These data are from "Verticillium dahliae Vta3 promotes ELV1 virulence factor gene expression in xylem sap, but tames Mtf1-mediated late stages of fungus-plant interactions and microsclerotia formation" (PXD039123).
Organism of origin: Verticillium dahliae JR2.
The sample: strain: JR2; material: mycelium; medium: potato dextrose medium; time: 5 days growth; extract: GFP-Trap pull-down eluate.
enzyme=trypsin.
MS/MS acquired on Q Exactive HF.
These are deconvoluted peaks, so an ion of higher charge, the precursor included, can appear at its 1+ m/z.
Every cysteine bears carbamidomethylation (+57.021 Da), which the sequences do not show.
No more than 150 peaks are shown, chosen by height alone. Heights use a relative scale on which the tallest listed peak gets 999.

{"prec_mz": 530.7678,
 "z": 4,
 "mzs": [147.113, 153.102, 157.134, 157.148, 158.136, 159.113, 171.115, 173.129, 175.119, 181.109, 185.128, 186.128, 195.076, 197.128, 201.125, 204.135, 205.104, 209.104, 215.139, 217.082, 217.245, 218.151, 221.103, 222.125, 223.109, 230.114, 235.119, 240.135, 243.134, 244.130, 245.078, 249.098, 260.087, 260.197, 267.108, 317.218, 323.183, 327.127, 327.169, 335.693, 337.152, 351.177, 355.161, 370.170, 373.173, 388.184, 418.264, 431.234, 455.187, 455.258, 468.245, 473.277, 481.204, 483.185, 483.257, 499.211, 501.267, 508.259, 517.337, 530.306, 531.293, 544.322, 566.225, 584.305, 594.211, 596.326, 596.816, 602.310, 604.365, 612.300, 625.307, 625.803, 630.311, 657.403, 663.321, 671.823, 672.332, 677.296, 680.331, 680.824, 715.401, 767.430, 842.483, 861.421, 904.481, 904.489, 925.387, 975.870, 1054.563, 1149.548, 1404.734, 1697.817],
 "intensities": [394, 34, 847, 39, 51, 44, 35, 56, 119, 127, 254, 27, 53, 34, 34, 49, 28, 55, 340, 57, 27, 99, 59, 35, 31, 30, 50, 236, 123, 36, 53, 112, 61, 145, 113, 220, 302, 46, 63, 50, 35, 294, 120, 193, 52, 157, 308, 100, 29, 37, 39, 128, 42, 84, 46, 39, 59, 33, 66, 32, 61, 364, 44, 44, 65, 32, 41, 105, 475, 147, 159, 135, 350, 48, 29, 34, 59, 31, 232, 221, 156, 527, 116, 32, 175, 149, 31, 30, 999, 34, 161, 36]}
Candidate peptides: {"LEKDGSIQTDEHYSVTGLK": "secure"}
PTMs: none | Formula: C91H146N24O34 | Theoretical neutral mass: 2119.0433 Da | Intensity explained: 41% | Bonds covered: 11 of 18 | Residues the ladder does not order: L1-E2, K3-S6, I7-Q8, T9-E11
Fragment ions: 147.11 [y1], 159.11 [y3^2], 201.13 [y4-NH3^2], 215.14 [a2], 235.12 [b4-NH3^2], 243.13 [b2], 260.09 [int(DGS)], 260.20 [y2], 317.22 [y3], 355.16 [int(EKD-H2O)], 373.17 [int(EKD)], 388.18 [int(KDGS)], 418.26 [y4], 468.25 [b4-H2O], 483.19 [int(TDEH)], 508.26 [y9-H2O^2], 517.34 [y5], 602.31 [a6], 604.37 [y6], 612.30 [b6-H2O], 625.31 [y11^2], 625.80 [y11^2 13C], 630.31 [b6], 680.33 [y12-H2O^2], 680.82 [y12-NH3^2], 767.43 [y7], 904.49 [y8]